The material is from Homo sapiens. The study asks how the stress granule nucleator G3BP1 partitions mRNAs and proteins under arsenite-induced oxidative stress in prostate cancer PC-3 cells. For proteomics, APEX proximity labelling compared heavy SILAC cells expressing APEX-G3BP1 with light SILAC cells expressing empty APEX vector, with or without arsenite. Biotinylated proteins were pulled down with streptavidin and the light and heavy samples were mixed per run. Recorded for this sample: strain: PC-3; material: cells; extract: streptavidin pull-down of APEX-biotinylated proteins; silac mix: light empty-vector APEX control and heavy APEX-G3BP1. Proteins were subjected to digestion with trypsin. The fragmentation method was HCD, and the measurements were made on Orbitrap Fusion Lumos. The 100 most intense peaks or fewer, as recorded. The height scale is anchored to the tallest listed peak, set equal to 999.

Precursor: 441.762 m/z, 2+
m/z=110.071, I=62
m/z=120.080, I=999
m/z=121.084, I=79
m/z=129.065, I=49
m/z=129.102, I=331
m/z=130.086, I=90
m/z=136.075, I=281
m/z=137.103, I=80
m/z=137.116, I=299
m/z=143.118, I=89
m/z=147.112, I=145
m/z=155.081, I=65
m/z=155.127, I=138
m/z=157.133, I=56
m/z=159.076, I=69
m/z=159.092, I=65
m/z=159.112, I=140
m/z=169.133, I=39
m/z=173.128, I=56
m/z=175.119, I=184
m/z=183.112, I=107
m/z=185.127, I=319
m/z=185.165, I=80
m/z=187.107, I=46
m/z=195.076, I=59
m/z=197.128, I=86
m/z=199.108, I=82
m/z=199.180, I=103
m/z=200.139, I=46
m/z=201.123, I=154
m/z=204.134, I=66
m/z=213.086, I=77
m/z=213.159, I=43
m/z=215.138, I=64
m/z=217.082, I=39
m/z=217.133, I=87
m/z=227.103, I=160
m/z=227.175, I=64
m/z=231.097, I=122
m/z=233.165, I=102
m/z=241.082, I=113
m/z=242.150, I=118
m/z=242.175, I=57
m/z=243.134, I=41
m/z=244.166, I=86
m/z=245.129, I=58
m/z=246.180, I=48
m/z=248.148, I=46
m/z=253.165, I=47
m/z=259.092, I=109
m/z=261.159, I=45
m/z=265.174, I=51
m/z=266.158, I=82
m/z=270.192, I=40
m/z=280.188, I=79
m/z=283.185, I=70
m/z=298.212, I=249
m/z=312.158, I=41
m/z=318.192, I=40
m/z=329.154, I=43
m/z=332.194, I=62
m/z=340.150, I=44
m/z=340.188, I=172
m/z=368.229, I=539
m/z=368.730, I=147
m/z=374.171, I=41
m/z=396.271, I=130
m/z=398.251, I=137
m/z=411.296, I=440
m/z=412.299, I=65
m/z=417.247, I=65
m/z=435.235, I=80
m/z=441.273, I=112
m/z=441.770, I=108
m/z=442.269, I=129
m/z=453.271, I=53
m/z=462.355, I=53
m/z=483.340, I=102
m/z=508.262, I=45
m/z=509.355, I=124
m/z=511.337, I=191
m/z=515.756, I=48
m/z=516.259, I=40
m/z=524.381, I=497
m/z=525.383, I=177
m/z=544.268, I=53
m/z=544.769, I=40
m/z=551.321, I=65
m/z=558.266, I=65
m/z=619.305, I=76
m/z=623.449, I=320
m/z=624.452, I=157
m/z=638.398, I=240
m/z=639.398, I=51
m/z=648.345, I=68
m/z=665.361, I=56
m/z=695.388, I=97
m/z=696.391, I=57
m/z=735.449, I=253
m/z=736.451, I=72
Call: FPEILQK[Label:13C(6)15N(2)]
Assignment confidence: 0.99
Modified residues: a heavy SILAC label on K7; Monoisotopic mass: 881.5102 Da; Intensity explained: 31%; Cleavages seen: 6 of 6; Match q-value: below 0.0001; From protein: Arginine--tRNA ligase, cytoplasmic (RARS1, P54136); Position in protein: 581-587; Taxon: Homo sapiens; Precursor neutral mass: 881.509 Da; Residues whose order the peaks leave open: none
Peak annotations:
120.080,imm F
121.084,imm F+i
137.116,y1-H2O
155.127,y1
217.133,a2
245.129,b2
265.174,y2-H2O
266.158,y2-NH3
283.185,y2
340.188,int(PEI)
368.229,y6^2
368.730,y6^2+i
374.171,b3
396.271,y3
453.271,int(PEIL)
509.355,y4
638.398,y5
639.398,y5+i
735.449,y6
736.451,y6+i